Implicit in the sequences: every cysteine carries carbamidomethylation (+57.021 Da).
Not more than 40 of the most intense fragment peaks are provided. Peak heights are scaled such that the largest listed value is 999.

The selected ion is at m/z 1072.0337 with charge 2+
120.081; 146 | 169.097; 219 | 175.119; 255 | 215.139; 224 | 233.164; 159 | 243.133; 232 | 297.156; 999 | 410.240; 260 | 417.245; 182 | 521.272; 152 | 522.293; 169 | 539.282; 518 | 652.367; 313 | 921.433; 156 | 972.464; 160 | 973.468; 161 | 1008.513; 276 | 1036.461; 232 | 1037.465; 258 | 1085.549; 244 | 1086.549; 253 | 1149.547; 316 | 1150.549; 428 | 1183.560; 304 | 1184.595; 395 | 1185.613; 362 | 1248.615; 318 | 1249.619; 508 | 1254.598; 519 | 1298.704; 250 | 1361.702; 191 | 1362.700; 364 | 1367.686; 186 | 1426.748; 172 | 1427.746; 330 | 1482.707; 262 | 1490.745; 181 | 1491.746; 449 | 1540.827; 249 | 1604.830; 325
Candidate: IFGETLDIALGNMMDTFVR (confidence 0.90)
Calculated monoisotopic mass: 2142.0489 Da | Matched intensity: 16% | Cleavages seen: 5 of 18 | Precursor neutral mass: 2142.053 Da | Order not fixed by the main ion series: I1-L6, L10-V18
Matched peaks:
- 175.119: y1
- 1183.560: y10
- 1254.598: y11
- 1367.686: y12
- 1482.707: y13
- 233.164: a2
- 120.081: immonium F
Probable second peptide in the scan: IEPAQLEIVLDM(ox)LEDELR, 2+, precursor 1071.55. Ions: b2 243.133, y3 417.245, b5 539.282, b6 652.367, y7 921.433, y8 1036.461, y9 1149.547, y10 1248.615, y11 1361.702, y12 1490.745

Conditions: Proteolytic enzyme: trypsin. Run on Orbitrap Exploris 480, fragmented with HCD.